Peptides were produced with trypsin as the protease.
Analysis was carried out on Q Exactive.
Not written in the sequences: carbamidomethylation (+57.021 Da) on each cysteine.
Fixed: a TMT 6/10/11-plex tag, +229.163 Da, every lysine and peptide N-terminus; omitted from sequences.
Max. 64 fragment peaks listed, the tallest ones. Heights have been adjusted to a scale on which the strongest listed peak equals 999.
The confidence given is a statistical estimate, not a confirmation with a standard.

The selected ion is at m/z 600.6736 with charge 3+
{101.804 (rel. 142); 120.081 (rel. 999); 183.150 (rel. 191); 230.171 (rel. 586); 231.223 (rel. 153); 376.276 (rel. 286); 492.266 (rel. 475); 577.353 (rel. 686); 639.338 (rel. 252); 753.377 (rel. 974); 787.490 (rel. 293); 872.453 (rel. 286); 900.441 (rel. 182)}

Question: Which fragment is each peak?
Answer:
m/z 376.28: y(1) +K
m/z 577.35: y(3) +SN
m/z 787.49: y(5) +PL
m/z 492.27: b(2) +DF
m/z 639.34: b(3) +F
m/z 753.38: b(4) +N
m/z 900.44: b(5) +F
m/z 872.45: a(5)
m/z 120.08: imm. F
m/z 230.17: tag ion

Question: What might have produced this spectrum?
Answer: DFFNFLPLSNK, very high, 99%

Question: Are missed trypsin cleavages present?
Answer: No.

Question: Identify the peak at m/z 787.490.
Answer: The peak at m/z 787.490 is assigned to y(5), which represents the last 5 residues (PLSNK), charge 1+.